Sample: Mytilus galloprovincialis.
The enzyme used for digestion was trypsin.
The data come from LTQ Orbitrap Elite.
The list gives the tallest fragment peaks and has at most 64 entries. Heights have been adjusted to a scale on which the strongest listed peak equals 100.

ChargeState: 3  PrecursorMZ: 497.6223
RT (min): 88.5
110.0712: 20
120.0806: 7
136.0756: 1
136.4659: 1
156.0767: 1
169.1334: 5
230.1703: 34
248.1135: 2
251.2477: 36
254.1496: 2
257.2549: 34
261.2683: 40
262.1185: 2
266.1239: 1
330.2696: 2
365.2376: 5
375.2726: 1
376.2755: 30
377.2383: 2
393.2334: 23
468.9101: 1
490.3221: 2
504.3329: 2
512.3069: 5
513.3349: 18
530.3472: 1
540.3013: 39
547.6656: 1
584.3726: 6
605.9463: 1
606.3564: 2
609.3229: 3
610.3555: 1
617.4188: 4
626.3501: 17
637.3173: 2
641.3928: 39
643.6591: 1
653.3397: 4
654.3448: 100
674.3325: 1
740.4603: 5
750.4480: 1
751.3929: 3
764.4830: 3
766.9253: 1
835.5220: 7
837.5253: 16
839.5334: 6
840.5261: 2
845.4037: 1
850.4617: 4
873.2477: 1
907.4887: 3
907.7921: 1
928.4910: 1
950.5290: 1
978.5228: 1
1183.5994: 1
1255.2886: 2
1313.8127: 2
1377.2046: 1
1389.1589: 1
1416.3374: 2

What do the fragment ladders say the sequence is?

The 3+ precursor ion, m/z 497.6223, has neutral mass 1489.845 Da.

y series, C-terminal end first, starting from the mass of water plus a proton (19.018):
y1 376.2755: +357.2577 = K(+229.16)
y2 513.3349: +137.0594 = H
y3 584.3726: +71.0377 = A
y4 641.3928: +57.0202 = G
y5 740.4603: +99.0675 = V
Taking the last y ion from MH+ leaves 750.39 = an unread stretch

b series, read from the N-terminus, beginning at a proton (1.007):
b1 393.2334: +392.2261 = Y with the terminal +229.16
b2 540.3013: +147.0679 = F
b3 654.3448: +114.0435 = N
b4 751.3929: +97.0481 = P
b5 850.4617: +99.0688 = V
b6 907.4887: +57.0270 = G
b7 978.5228: +71.0341 = A
From the end of the b ladder to the whole peptide (MH+, less water): 494.32 = a mass that would fit H + K(+229.16)

The peptide comes out as (+229.16)-YFNPVGAHK(+229.16), calculated mass 1489.845 Da.

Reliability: 99%
Explained peaks:
110.07,H immonium
120.08,F immonium
136.08,Y immonium
230.17,tag ion
254.15,int. PVG
262.12,int. FN
266.12,int. GAH
365.24,a1
376.28,y1
393.23,b1
512.31,a2
513.33,y2
540.30,b2
584.37,y3
626.35,a3
637.32,b3-NH3
641.39,y4
654.34,b3
740.46,y5
751.39,b4
850.46,b5
907.49,b6
950.53,a7
978.52,b7